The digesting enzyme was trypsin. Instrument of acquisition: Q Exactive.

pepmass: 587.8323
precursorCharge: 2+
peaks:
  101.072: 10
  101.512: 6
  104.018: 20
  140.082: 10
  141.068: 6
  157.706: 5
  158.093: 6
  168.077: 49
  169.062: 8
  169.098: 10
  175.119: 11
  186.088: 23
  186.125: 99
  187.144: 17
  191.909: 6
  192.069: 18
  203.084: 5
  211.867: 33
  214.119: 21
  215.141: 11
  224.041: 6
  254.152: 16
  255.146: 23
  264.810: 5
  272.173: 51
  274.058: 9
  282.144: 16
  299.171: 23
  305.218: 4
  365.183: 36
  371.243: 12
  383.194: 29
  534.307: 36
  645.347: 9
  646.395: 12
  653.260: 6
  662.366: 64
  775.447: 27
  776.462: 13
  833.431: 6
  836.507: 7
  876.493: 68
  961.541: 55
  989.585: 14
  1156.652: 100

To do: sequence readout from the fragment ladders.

Charge 2+ and m/z 587.8323 put the neutral mass of the precursor at 1173.650 Da.

Here is the y series, read from the C-terminus and starting from water plus a proton (19.018):
y1 175.119: +156.101 = R
y2 272.173: +97.054 = P
y3 371.243: +99.070 = V
y4 534.307: +163.064 = Y
y5 662.366: +128.059 = Q
y6 775.447: +113.081 = L/I
y7 876.493: +101.046 = T
y8 989.585: +113.092 = L/I
Whole peptide (MH+) minus the last y ion: 185.07 = a gap that could be A + N, or G + Q

Starting from a proton (1.007), the b series reads from the N-terminus:
b2 186.088: +185.081 = a gap that could be A + N, or G + Q
b3 299.171: +113.083 = L/I

Combined: [gap 185.081]LTLQYVPR. These steps give only the mass of each gap. I and L are not distinguished.

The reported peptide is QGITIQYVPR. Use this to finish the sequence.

- QG: calculated 185.080, observed 185.081
Calculated mass 1173.651 Da; observed 1173.650 Da.

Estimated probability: 0.99
Explained peaks: 876.49 is y7; 662.37 is y5; 272.17 is y2; 168.08 is b2-H2O; 534.31 is y4; 383.19 is b4-NH3; 775.45 is y6; 186.09 is b2; 299.17 is b3; 255.15 is y2-NH3; 187.14 is int IT-CO; 282.14 is b3-NH3; 989.59 is y8; 371.24 is y3; 175.12 is y1; 215.14 is int IT; 101.07 is a1; 645.35 is y5-NH3; 169.06 is b2-NH3; 158.09 is a2